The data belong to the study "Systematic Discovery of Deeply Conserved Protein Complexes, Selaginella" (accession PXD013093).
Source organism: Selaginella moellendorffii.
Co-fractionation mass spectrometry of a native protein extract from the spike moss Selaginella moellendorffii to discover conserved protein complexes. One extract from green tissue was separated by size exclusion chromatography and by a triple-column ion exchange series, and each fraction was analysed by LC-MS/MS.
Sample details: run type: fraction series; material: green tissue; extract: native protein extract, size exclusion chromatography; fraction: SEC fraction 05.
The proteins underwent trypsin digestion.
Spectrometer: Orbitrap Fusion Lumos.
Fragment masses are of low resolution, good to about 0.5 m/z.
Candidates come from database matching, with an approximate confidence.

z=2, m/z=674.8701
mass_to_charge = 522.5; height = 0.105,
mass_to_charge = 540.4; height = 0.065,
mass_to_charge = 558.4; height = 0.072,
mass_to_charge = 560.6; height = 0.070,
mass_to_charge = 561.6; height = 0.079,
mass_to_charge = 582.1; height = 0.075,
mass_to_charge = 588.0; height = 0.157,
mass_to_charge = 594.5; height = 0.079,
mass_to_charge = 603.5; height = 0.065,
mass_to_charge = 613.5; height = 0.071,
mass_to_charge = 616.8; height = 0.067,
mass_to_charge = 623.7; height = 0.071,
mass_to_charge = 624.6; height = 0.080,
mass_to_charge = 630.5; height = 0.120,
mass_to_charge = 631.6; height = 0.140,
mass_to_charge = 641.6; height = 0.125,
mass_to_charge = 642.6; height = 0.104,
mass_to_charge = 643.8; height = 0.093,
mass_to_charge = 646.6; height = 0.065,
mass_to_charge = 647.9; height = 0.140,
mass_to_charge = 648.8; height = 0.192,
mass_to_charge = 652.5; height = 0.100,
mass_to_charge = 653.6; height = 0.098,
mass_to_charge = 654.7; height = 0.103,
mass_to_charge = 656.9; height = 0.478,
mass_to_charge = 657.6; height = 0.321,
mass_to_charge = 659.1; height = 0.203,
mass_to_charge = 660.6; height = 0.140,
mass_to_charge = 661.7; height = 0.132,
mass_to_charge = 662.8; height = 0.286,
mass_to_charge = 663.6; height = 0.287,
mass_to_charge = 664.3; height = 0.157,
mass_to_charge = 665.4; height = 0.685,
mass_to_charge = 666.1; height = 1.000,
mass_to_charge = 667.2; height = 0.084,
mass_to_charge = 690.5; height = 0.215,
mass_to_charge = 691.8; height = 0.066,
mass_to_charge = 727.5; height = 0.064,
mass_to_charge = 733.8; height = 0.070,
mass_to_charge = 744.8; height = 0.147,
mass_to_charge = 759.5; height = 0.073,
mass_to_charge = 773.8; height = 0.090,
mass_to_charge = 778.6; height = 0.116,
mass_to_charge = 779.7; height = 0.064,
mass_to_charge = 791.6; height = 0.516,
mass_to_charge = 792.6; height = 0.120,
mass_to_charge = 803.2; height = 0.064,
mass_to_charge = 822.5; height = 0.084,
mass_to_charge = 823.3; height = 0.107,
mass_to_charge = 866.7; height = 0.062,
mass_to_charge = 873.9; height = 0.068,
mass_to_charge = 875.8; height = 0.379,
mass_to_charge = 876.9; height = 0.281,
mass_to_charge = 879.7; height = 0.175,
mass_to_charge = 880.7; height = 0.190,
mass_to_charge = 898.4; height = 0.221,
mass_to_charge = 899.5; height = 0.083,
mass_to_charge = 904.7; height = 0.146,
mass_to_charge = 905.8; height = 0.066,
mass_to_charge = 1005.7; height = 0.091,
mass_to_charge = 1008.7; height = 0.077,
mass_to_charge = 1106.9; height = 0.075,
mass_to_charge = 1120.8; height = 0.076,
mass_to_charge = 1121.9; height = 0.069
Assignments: 603.5 is y5+, 690.5 is y6+, 791.6 is y7+, 904.7 is y8+, 1005.7 is y9+, 1106.9 is y10+, 558.4 is b5+, 540.4 is b5-H2O+, 641.6 is b6-H2O+, 666.1 is p-H2O++, 792.6 is y7+ iso1, 905.8 is y8+ iso1
Peptide call: ELTTLTSDIISR (very strong)
Modifications: none; Precursor error: +0.8 ppm; Explained intensity: 26%; Backbone bonds with an ion: 6 of 11; Precursor neutral mass: 1347.726 Da; Order taken from the database: E1-L2, D8-R12